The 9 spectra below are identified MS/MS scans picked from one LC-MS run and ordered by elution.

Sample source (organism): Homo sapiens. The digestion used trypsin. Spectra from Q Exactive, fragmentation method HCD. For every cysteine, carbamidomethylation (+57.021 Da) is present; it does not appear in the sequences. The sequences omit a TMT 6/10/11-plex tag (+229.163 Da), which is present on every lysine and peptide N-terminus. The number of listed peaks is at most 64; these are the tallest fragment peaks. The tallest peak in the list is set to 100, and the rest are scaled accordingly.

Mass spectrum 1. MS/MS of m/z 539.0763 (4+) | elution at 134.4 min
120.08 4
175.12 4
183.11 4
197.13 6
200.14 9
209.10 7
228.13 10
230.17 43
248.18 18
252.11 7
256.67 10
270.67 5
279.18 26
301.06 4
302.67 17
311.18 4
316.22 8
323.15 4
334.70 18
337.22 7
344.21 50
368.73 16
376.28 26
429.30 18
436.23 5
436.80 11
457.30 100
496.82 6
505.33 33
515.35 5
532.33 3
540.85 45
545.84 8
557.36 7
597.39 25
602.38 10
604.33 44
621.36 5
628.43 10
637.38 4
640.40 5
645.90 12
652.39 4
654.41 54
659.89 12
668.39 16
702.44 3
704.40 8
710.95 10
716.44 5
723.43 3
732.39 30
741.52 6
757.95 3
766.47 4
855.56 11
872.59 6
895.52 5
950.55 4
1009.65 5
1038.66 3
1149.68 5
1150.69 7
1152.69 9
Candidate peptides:
1. NLM(ox)QLNLAHNILRK as its M+1 isotope | 99%
Peak assignments: 376.28 y1, 872.59 y5, 436.80 y5^2, 1009.65 y6, 505.33 y6^2, 337.22 y6^3, 540.85 y7^2, 597.39 y8^2, 654.41 y9^2, 710.95 y10^2, 344.21 b1, 457.30 b2, 604.33 b3, 732.39 b4, 515.35 y2-NH3, 628.43 y3-NH3, 741.52 y4-NH3, 855.56 y5-NH3, 496.82 y6-NH3^2, 532.33 y7-NH3^2, 645.90 y9-NH3^2, 702.44 y10-NH3^2, 766.47 y11-NH3^2, 668.39 b4-CH4SO, 895.52 b6-CH4SO, 316.22 a1, 429.30 a2, 704.40 a4, 200.14 internal LN-CO, 209.10 internal AH, 228.13 internal LN, 252.11 internal HN, 323.15 internal AHN, 436.23 internal NLAH, 230.17 tag ion

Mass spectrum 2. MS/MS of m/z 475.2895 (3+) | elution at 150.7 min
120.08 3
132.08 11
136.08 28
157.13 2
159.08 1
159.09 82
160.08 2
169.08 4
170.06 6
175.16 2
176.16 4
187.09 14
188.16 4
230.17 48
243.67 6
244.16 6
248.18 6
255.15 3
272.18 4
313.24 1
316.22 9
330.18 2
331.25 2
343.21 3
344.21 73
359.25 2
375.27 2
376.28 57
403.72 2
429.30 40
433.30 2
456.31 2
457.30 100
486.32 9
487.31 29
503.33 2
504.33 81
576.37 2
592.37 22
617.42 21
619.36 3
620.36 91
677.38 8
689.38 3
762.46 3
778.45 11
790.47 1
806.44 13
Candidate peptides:
1. NLYWIQK as its M+1 isotope | 99%
Peak assignments: 376.28 y1, 504.33 y2, 617.42 y3, 344.21 b1, 457.30 b2, 620.36 b3, 806.44 b4, 359.25 y1-NH3, 486.32 y2-H2O, 487.31 y2-NH3, 244.16 y2-NH3^2, 316.22 a1, 429.30 a2, 592.37 a3, 778.45 a4, 136.08 immonium Y, 159.09 immonium W, 230.17 tag ion

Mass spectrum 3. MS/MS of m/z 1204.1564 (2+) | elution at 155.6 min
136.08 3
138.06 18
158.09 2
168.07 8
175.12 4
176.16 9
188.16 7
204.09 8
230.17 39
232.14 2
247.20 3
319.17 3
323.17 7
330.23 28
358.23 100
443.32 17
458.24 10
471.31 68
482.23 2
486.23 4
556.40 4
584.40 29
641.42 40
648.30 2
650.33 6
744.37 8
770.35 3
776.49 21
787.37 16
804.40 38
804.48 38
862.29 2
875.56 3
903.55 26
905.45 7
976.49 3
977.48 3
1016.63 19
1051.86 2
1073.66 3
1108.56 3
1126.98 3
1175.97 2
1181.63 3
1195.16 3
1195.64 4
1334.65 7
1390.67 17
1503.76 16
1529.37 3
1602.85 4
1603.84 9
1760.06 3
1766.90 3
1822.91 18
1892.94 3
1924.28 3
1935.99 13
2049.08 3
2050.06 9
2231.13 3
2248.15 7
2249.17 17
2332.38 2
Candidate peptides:
1. QIIGYVIGTQQATPGPAYSGR as its M+1 isotope | 99%
Peak assignments: 175.12 y1, 232.14 y2, 319.17 y3, 482.23 y4, 650.33 y6, 804.40 y8, 905.45 y9, 976.49 y10, 1390.67 y14, 1503.76 y15, 1822.91 y18, 1935.99 y19, 2049.08 y20, 358.23 b1, 471.31 b2, 584.40 b3, 641.42 b4, 804.48 b5, 903.55 b6, 1016.63 b7, 1073.66 b8, 158.09 y1-NH3, 787.37 y8-NH3, 330.23 a1, 443.32 a2, 556.40 a3, 776.49 a5, 875.56 a6, 323.17 internal PGPA, 486.23 internal PGPAY, 136.08 immonium Y, 230.17 tag ion

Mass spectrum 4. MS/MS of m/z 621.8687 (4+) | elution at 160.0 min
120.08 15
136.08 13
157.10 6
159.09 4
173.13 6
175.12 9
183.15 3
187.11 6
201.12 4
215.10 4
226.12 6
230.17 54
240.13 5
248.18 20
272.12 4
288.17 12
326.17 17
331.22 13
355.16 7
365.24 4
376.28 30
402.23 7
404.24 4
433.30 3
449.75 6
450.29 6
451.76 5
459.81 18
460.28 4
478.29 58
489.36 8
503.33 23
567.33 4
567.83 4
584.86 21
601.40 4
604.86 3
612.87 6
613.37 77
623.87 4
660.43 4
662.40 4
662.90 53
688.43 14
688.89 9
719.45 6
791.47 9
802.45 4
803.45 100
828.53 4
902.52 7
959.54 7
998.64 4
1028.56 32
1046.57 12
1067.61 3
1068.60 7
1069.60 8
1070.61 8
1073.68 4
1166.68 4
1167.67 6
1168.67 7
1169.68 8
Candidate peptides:
1. TFPLDVGSIVGYSGQKK as its M+1 isotope | 99%
Peak assignments: 376.28 y1, 459.81 y4^2, 503.33 y5^2, 584.86 y6^2, 613.37 y7^2, 662.90 y8^2, 719.45 y9^2, 791.47 y11^2, 331.22 b1, 478.29 b2, 688.43 b4, 803.45 b5, 902.52 b6, 959.54 b7, 1046.57 b8, 604.86 y7-NH3^2, 1068.60 y16-NH3^2, 460.28 b2-H2O, 1028.56 b8-H2O, 450.29 a2, 660.43 a4, 157.10 internal VG, 173.13 internal SI-CO, 187.11 internal DV-CO, 201.12 internal SI, 215.10 internal DV, 272.12 internal DVG, 326.17 internal PLD, 120.08 immonium F, 136.08 immonium Y, 230.17 tag ion

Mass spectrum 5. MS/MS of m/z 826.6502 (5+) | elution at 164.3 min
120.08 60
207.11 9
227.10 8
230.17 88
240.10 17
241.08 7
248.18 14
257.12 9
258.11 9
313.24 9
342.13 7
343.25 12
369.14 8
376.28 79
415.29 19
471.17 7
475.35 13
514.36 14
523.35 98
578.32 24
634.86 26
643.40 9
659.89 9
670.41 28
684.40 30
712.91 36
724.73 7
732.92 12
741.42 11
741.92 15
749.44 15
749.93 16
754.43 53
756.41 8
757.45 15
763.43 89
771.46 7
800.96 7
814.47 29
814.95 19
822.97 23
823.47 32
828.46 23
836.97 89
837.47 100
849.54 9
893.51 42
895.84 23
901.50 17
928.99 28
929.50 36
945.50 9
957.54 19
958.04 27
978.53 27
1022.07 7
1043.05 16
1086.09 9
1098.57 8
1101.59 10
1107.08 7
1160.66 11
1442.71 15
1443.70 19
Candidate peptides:
1. LSGSARPQELVGTFIQQEVGKPEDEASGSFFK as its M+3 isotope | 99%
Peak assignments: 376.28 y1, 523.35 y2, 670.41 y3, 757.45 y4, 814.47 y5, 901.50 y6, 1101.59 y8, 1442.71 y11, 928.99 y13^2, 978.53 y14^2, 1043.05 y15^2, 1107.08 y16^2, 343.25 b1, 578.32 b9^2, 634.86 b10^2, 684.40 b11^2, 712.91 b12^2, 763.43 b13^2, 836.97 b14^2, 893.51 b15^2, 957.54 b16^2, 1086.09 b18^2, 1098.57 y16-NH3^2, 754.43 b13-H2O^2, 227.10 internal PE, 240.10 internal QE-H2O, 257.12 internal QQ, 258.11 internal QE, 342.13 internal PED, 415.29 internal GK, 471.17 internal PEDE, 514.36 internal VGK, 643.40 internal EVGK, 120.08 immonium F, 230.17 tag ion, 837.47 b14^2+i, 929.50 y13^2+i, 958.04 b16^2+i, 1443.70 y11+i

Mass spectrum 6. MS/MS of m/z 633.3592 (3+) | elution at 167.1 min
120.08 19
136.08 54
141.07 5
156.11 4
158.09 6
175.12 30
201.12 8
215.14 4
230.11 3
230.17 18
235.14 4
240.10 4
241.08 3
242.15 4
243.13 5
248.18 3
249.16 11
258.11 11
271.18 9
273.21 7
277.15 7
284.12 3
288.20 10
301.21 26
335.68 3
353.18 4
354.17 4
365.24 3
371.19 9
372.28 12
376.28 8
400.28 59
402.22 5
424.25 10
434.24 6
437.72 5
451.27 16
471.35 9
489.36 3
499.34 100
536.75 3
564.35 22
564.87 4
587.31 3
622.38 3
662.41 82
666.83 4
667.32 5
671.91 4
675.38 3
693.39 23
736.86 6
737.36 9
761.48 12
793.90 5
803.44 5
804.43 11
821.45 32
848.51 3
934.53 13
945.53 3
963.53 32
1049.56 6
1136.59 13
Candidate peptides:
1. AVVYVSDIQELYIR as its M+1 isotope | 99%
Peak assignments: 175.12 y1, 288.20 y2, 451.27 y3, 564.35 y4, 693.39 y5, 821.45 y6, 934.53 y7, 1049.56 y8, 1136.59 y9, 301.21 b1, 400.28 b2, 499.34 b3, 662.41 b4, 761.48 b5, 848.51 b6, 963.53 b7, 158.09 y1-NH3, 271.18 y2-NH3, 434.24 y3-NH3, 675.38 y5-H2O, 803.44 y6-H2O, 804.43 y6-NH3, 402.22 y6-H2O^2, 945.53 b7-H2O, 273.21 a1, 372.28 a2, 471.35 a3, 215.14 internal EL-CO, 230.11 internal QE-CO, 240.10 internal QE-H2O, 242.15 internal IQ, 243.13 internal EL, 249.16 internal LY-CO, 258.11 internal QE, 277.15 internal LY, 353.18 internal IQE-H2O, 371.19 internal IQE, 136.08 immonium Y, 230.17 tag ion

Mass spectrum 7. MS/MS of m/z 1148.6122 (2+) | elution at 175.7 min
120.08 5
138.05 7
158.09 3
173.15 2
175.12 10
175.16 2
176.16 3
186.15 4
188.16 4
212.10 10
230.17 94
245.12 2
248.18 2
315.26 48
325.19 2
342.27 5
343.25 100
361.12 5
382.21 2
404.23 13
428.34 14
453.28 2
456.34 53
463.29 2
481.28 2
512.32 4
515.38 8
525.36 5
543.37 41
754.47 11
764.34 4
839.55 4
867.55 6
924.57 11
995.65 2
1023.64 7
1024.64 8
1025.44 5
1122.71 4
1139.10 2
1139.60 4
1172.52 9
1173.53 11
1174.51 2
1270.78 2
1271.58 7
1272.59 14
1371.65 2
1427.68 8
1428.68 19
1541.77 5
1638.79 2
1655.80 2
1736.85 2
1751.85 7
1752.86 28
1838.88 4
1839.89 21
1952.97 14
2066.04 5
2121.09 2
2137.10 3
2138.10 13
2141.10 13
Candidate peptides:
1. LISPNLGVVFFNACEAASR as its M+2 isotope | 99%
Peak assignments: 175.12 y1, 404.23 y4, 764.34 y7, 1025.44 y9, 1172.52 y10, 1271.58 y11, 1427.68 y13, 1751.85 y16, 1838.88 y17, 343.25 b1, 456.34 b2, 543.37 b3, 754.47 b5, 867.55 b6, 924.57 b7, 1023.64 b8, 1122.71 b9, 158.09 y1-NH3, 245.12 y2-NH3, 525.36 b3-H2O, 315.26 a1, 428.34 a2, 515.38 a3, 839.55 a6, 995.65 a8, 1139.10 prec-NH3^2, 212.10 internal PN, 325.19 internal PNL, 361.12 internal ACE, 382.21 internal PNLG, 481.28 internal PNLGV, 120.08 immonium F, 230.17 tag ion, 1024.64 b8+i, 1139.60 prec-NH3^2+i, 1173.53 y10+i, 1272.59 y11+i, 1428.68 y13+i, 1752.86 y16+i, 1839.89 y17+i

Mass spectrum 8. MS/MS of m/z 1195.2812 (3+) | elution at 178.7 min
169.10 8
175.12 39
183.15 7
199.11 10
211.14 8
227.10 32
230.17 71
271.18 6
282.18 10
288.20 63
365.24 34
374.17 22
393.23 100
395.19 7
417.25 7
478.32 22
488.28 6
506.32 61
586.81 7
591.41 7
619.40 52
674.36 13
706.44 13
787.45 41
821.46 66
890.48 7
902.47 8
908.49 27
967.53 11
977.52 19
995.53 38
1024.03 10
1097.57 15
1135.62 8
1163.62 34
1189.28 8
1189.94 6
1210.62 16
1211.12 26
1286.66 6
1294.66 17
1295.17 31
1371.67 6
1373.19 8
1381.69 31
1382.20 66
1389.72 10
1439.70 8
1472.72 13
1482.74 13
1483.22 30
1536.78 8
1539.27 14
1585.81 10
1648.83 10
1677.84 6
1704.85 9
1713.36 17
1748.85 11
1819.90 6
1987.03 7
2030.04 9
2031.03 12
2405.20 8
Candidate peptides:
1. YILSDSSPAPEFPLAYLTSENRDIWAELR as its M+1 isotope | 99%
Peak assignments: 175.12 y1, 288.20 y2, 417.25 y3, 488.28 y4, 674.36 y5, 787.45 y6, 902.47 y7, 586.81 y9^2, 1024.03 y17^2, 1097.57 y18^2, 1210.62 y20^2, 1294.66 y22^2, 1381.69 y24^2, 1482.74 y26^2, 1539.27 y27^2, 393.23 b1, 506.32 b2, 619.40 b3, 706.44 b4, 821.46 b5, 908.49 b6, 995.53 b7, 1163.62 b9, 1389.72 b11, 1536.78 b12, 271.18 y2-NH3, 1371.67 y11-NH3, 1472.72 y12-NH3, 1585.81 y13-NH3, 1748.85 y14-NH3, 1819.90 y15-NH3, 2030.04 y17-NH3, 1373.19 y24-NH3^2, 890.48 b6-H2O, 977.52 b7-H2O, 365.24 a1, 478.32 a2, 591.41 a3, 967.53 a7, 1135.62 a9, 1189.28 prec-NH3^3, 169.10 internal PA, 183.15 internal PL-CO, 199.11 internal PE-CO, 211.14 internal PL, 227.10 internal PE, 282.18 internal PLA, 374.17 internal PEF, 395.19 internal PAPE, 230.17 tag ion, 1211.12 y20^2+i, 1295.17 y22^2+i, 1382.20 y24^2+i, 2031.03 y17-NH3+i

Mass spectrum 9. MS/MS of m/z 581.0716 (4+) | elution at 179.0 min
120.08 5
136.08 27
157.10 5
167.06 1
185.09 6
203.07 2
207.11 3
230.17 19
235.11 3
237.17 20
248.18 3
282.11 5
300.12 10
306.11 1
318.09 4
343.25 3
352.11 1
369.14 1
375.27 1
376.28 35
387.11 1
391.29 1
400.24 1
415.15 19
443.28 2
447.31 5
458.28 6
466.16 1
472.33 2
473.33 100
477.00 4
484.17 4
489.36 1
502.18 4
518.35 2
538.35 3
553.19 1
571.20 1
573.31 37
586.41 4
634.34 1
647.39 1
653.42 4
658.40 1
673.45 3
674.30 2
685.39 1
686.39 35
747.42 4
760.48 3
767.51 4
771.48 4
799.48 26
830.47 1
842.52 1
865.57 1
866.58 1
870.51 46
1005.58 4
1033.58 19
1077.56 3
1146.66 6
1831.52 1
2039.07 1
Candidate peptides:
1. LDDLLAYLPSDDSSLPK as its M+1 isotope | 99%
Peak assignments: 376.28 y1, 473.33 y2, 237.17 y2^2, 586.41 y3, 673.45 y4, 760.48 y5, 1077.56 y8, 343.25 b1, 458.28 b2, 573.31 b3, 686.39 b4, 799.48 b5, 870.51 b6, 1033.58 b7, 1146.66 b8, 658.40 a4, 771.48 a5, 842.52 a6, 1005.58 a7, 157.10 internal PS-CO, 185.09 internal PS, 203.07 internal SD, 207.11 internal AY-CO, 235.11 internal AY, 282.11 internal PSD-H2O, 300.12 internal PSD, 318.09 internal SDD, 415.15 internal PSDD, 502.18 internal PSDDS, 136.08 immonium Y, 230.17 tag ion